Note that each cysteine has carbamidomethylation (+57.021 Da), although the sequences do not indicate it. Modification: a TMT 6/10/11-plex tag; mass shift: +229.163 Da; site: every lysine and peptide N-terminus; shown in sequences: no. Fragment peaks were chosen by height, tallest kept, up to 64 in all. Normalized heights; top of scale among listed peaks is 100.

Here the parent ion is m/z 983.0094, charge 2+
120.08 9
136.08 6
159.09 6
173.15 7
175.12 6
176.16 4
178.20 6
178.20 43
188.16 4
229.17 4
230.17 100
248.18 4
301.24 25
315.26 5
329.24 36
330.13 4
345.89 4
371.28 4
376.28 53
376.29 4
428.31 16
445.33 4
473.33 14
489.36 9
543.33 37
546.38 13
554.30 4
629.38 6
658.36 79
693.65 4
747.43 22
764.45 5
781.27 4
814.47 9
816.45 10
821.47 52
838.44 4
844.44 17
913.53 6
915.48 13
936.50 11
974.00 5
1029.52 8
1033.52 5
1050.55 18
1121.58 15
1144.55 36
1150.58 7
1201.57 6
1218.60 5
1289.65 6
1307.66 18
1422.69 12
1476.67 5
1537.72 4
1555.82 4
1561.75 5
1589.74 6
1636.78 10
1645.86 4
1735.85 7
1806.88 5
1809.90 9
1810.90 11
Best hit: VVDDWANDGW(+31.99)GLK 90%
Mods: dioxidation on W10; Calculated mass: 1964.0045 Da; Explained intensity: 75%; Species: Mus musculus; Measured neutral mass: 1964.004 Da; Order not fixed by the main ion series: none
Annotation: immonium W 159.09, whole tag 230.17, a(1) 301.24, b(1) 329.24, int(VDD) 330.13, y(1) 376.28, b(2) 428.31, y(2) 489.36, b(3) 543.33, y(3) 546.38, b(4) 658.36, y(4)-NH3 747.43, y(4) 764.45, a(5) 816.45, y(5) 821.47, b(5) 844.44, b(6) 915.48, y(6) 936.50, precursor-H2O++ 974.00, b(7) 1029.52, y(7)-NH3 1033.52, y(7) 1050.55, y(8) 1121.58, b(8) 1144.55, b(9) 1201.57, y(9)-H2O 1289.65, y(9) 1307.66, y(10) 1422.69, b(11) 1476.67, y(11) 1537.72, a(12) 1561.75, b(12) 1589.74, y(12) 1636.78

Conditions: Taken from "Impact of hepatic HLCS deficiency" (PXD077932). organism=Mus musculus. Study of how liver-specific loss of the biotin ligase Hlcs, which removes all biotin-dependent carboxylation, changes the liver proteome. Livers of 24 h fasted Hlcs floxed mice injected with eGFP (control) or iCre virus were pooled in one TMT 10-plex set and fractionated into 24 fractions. Sample details: run type: fraction series; material: liver; genotype: Hlcs floxed; time: 24 h fasted; tmt mix: eGFP-injected control and iCre-injected Hlcs liver knockout; fraction: 5. Protease used: trypsin. Spectra from Orbitrap Fusion Lumos, fragmentation method HCD.